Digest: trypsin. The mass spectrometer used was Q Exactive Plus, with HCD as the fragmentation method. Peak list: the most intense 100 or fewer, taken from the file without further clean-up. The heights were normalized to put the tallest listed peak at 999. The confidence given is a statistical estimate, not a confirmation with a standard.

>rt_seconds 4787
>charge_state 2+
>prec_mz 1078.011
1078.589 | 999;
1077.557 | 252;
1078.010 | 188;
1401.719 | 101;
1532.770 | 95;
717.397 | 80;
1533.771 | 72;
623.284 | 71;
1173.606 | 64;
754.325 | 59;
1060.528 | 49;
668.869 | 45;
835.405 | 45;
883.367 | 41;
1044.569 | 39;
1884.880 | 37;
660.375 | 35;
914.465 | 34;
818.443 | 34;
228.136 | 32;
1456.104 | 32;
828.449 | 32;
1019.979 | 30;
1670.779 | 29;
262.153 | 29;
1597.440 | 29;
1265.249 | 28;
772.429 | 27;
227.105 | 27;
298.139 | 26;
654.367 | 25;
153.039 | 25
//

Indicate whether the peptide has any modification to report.
None to report.

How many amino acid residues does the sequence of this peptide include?
Peptide length = 19 residues.

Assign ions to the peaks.
262.153 [y2], 660.375 [y6], 717.397 [y7], 1173.606 [y11], 1401.719 [y13], 835.405 [y15(2+)], 228.136 [b2], 623.284 [b5], 754.325 [b6], 883.367 [b7], 1019.979 [y18-NH3(2+)], 1078.010 [p(2+)]

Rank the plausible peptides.
VQEEHMEVEQAQGPSLTSR (confidence 99%)

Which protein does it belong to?
HSPB1-associated protein 1 (Hspbap1, Q8BK58), residues 356 to 374.

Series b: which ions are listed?
b2, b5, b6 and b7.